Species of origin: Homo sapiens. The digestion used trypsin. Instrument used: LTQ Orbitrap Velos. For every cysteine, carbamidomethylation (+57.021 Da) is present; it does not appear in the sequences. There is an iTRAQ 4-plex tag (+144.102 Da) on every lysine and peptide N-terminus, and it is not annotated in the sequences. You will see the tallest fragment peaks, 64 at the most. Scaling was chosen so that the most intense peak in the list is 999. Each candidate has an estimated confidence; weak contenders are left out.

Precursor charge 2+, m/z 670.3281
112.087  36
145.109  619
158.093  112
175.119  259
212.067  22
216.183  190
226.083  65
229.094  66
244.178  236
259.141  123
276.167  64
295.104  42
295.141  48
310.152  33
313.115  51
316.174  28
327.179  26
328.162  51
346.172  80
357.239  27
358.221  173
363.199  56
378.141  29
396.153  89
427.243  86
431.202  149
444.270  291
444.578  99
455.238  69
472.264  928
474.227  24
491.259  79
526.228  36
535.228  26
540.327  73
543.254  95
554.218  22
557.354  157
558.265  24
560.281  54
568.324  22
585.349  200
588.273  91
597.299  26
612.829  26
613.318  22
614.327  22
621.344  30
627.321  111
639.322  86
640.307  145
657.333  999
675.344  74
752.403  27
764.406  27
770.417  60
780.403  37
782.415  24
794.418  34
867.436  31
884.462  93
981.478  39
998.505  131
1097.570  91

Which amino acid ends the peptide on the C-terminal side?
Arginine (R)

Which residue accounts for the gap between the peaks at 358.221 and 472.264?
The step is 114.043; asparagine (N) has residue mass 114.043 and matches it.

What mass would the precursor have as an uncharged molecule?
In daltons, 1338.642, from (m/z − 1.00728) × 2.

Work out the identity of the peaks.
y1 175.12
y2 276.17
y3 363.20
y4 491.26
b1 244.18
b2 358.22
b3 472.26
b4 585.35
y1-17 158.09
y2-17 259.14
y3-17 346.17
y4-17 474.23
y5-98 560.28
y6-98 657.33
y7-98 770.42
y8-98 884.46
y9-98 998.51
b3-17 455.24
b4-17 568.32
a1 216.18
a3 444.27
a4 557.35
precursor-98^2+ 621.34
internal-NN 229.09
internal-IPS(ph) 378.14
immonium R-17 112.09
tag ion 145.11

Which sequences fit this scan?
VNNIPS(ph)QSTR
Posterior probability: 99%

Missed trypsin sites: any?
No site was missed.

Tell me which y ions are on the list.
y1, y2, y3 and y4.

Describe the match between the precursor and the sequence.
m/z (calc) = 670.3280; error = +0.1 ppm.

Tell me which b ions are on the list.
b1, b2, b3 and b4.